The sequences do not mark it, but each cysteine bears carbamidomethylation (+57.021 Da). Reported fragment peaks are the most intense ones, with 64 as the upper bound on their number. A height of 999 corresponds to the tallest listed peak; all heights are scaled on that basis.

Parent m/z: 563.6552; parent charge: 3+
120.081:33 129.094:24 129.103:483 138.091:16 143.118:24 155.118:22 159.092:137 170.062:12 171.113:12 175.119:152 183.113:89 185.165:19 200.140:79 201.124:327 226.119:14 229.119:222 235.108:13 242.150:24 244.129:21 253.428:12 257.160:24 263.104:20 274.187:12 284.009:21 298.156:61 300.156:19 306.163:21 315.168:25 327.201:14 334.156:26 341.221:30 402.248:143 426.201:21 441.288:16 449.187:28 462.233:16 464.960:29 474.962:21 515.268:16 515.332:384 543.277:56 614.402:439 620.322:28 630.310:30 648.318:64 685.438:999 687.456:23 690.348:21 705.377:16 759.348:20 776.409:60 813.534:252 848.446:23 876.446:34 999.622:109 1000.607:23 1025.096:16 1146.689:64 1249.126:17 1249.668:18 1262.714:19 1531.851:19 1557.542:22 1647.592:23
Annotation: 175.119 (y(1)), 274.187 (y(2)), 402.248 (y(3)), 515.332 (y(4)), 614.402 (y(5)), 685.438 (y(6)), 813.534 (y(7)), 999.622 (y(8)), 1146.689 (y(9)), 229.119 (b(2)), 300.156 (b(3)), 543.277 (b(5)), 690.348 (b(6)), 257.160 (y(2)-NH3), 201.124 (a(2)), 143.118 (internal AV-CO), 171.113 (internal AV), 200.140 (internal AK), 235.108 (internal DF-CO), 242.150 (internal IQ), 244.129 (internal KD), 263.104 (internal DF), 306.163 (internal FW-CO), 315.168 (internal AKD), 334.156 (internal FW), 341.221 (internal VIQ), 449.187 (internal DFW), 462.233 (internal AKDF), 120.081 (imm. F), 159.092 (imm. W)
Candidates, best first:
  VEAKDFWKAVIQVR [99%]
Modifications: none
Molecular formula: C79H125N21O20
Error: +1.7 ppm
Matched intensity: 74%
Protein: 60S ribosomal export protein NMD3 (NMD3, Q96D46)
Location: 147-160
Protein's organism: Homo sapiens
Precursor neutral mass: 1687.944 Da

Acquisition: The sample under study is from Homo sapiens. Proteins were digested with trypsin. Fragmentation | HCD.